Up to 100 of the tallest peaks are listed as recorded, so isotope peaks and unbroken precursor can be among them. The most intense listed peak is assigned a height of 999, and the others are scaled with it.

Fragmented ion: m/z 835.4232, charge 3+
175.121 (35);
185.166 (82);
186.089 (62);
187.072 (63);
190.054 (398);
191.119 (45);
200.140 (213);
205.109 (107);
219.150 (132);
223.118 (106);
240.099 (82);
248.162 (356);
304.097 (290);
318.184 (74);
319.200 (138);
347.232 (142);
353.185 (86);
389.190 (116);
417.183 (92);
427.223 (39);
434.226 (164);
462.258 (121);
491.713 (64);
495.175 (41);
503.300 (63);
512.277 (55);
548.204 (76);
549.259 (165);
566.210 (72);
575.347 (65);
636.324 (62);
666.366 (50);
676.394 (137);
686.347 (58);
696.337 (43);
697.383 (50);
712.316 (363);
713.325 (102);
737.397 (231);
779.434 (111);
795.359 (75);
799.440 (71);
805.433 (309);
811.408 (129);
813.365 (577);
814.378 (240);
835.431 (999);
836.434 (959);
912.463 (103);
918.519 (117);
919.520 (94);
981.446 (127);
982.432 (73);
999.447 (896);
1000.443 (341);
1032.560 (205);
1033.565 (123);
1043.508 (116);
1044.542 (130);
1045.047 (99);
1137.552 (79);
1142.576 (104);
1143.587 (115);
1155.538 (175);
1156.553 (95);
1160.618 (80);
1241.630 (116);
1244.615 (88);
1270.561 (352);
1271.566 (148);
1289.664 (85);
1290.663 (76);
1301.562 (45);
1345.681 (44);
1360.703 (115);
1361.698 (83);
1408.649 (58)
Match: (+42.01)-M(+15.99)NINEKDKLAEQNLETLDVTK
Est. probability: 99%
Calculated monoisotopic mass: 2503.2476 Da
Intensity explained: 40%
Bond coverage: 15 of 20
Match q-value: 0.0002
Protein match: protein-synthesizing GTPase (PF3D7_1410600, Q8ILY9)
Residues: 1-21
Peaks accounted for:
190.054	b1
223.118	y4-NH3²⁺
240.099	b2-CH4SO
248.162	y2
304.097	b2
347.232	y3
353.185	b3-CH4SO
389.190	a3
417.183	b3
462.258	y4
575.347	y5
636.324	y11-H2O²⁺
676.394	y6
737.397	y13²⁺
805.433	y7
835.431	parent³⁺
918.519	y8
919.520	y8 isotope
1032.560	y9
1033.565	y9 isotope
1044.542	y18²⁺
1045.047	y18²⁺ isotope
1143.587	y10-NH3
1160.618	y10
1289.664	y11
1290.663	y11 isotope
1360.703	y12
1361.698	y12 isotope

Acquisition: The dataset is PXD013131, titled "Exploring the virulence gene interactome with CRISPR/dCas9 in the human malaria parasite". Sample species: Plasmodium falciparum 3D7. Formaldehyde cross-linked ring-stage parasites, nuclear chromatin sonicated, anti-HA immunoprecipitation of dCas9-3HA, on-bead trypsin/LysC digestion, C18 StageTip desalting; nanoLC-MS/MS data-dependent label-free on Q Exactive HF-X. Sample details: strain: 3D7. Peptides were produced with trypsin as the protease. How were the spectra acquired? On Q Exactive HF-X, using HCD.